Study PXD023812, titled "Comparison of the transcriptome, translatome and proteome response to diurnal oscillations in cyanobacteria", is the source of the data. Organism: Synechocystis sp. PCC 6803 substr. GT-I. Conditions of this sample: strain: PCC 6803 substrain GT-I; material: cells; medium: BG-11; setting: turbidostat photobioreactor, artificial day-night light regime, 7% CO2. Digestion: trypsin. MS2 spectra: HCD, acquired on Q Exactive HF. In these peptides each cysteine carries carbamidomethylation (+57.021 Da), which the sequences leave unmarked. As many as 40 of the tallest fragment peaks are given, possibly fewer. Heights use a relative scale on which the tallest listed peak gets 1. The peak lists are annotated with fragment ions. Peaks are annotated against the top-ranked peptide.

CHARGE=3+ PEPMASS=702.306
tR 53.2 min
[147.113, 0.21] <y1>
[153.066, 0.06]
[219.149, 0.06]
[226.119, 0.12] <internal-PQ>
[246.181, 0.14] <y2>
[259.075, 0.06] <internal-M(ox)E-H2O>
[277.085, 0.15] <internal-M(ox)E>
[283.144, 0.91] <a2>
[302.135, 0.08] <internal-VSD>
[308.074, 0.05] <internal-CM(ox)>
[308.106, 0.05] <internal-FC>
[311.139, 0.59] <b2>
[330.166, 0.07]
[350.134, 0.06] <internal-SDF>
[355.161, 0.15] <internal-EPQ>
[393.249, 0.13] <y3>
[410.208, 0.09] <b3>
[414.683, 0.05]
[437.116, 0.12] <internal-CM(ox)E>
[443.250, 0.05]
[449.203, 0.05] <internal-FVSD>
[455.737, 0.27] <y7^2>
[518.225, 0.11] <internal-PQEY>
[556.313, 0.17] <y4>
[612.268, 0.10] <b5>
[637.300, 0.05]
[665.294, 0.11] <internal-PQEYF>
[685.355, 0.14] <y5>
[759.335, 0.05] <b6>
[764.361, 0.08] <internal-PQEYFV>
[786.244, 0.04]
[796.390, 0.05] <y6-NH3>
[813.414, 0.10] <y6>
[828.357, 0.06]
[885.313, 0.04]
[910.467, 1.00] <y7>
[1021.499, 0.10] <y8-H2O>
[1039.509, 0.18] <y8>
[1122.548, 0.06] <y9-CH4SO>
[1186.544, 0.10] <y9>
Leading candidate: YFVSDFCM(ox)EPQEYFVK
Assignment confidence: confident
Other contenders: -
Taxon: Synechocystis sp.; Observed mass: 2103.896 Da; Order taken from the database: Y1-F2, S4-D5